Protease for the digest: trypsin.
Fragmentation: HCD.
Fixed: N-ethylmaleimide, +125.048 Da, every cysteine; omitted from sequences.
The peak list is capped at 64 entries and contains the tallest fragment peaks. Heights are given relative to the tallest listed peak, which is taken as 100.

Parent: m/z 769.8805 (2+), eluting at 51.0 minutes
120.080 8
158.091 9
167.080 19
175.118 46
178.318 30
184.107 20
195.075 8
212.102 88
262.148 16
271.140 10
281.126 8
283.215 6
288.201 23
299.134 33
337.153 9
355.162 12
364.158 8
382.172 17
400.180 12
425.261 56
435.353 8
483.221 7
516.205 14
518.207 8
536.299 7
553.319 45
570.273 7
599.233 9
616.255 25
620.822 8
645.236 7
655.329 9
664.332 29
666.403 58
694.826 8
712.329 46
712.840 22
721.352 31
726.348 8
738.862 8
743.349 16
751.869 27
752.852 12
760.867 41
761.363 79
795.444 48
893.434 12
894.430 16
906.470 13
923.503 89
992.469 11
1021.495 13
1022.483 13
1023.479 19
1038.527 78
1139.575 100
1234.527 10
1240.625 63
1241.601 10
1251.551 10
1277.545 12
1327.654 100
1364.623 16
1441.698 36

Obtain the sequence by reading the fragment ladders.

The precursor appears at m/z 769.8805 with charge 2+; its neutral mass is 1537.746 Da.

The y series is read from the C-terminus and starts from water plus a proton (19.018):
y1 175.118: +156.100 = R
y2 288.201: +113.083 = L/I
y3 425.261: +137.060 = H
y4 553.319: +128.058 = Q
y5 666.403: +113.084 = L/I
y6 795.444: +129.041 = E
y7 923.503: +128.059 = Q
y8 1038.527: +115.024 = D
y9 1139.575: +101.048 = T
y10 1240.625: +101.050 = T
y11 1327.654: +87.029 = S
y12 1441.698: +114.044 = N
MH+ minus the last y ion: 97.06 = P

b ladder, starting at 1.007 for a proton, read from the N-terminus:
b2 212.102: +211.095 = a gap (could be N + P, in either order)
b3 299.134: +87.032 = S
b4 400.180: +101.046 = T
b6 616.255: +216.075 = a gap (could be D + T, or E + S, in either order)
b? 1251.551: +635.296 = a gap (residues unknown)
Mass difference, last b ion to MH+ minus H2O: 269.19 = a gap (could be L/I + R, in either order)

Result: PNSTTDQELQHLR, 1537.748 Da (calculated). The masses do not tell L from I, so that choice is not read from the ladders.

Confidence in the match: very high, 99%
Ion assignments:
* 158.091 = y1-NH3
* 175.118 = y1
* 184.107 = a2
* 195.075 = b2-NH3
* 212.102 = b2
* 271.140 = a3
* 281.126 = b3-H2O
* 288.201 = y2
* 299.134 = b3
* 382.172 = b4-H2O
* 400.180 = b4
* 425.261 = y3
* 483.221 = b5-H2O
* 553.319 = y4
* 599.233 = b6-NH3
* 616.255 = b6
* 620.822 = y10++
* 655.329 = y11-H2O++
* 664.332 = y11++
* 666.403 = y5
* 712.840 = y12-NH3++
* 721.352 = y12++
* 760.867 = parent-H2O++
* 761.363 = parent-NH3++
* 795.444 = y6
* 906.470 = y7-NH3
* 923.503 = y7
* 1021.495 = y8-NH3
* 1038.527 = y8
* 1139.575 = y9
* 1234.527 = b11-NH3
* 1240.625 = y10
* 1251.551 = b11
* 1327.654 = y11
* 1441.698 = y12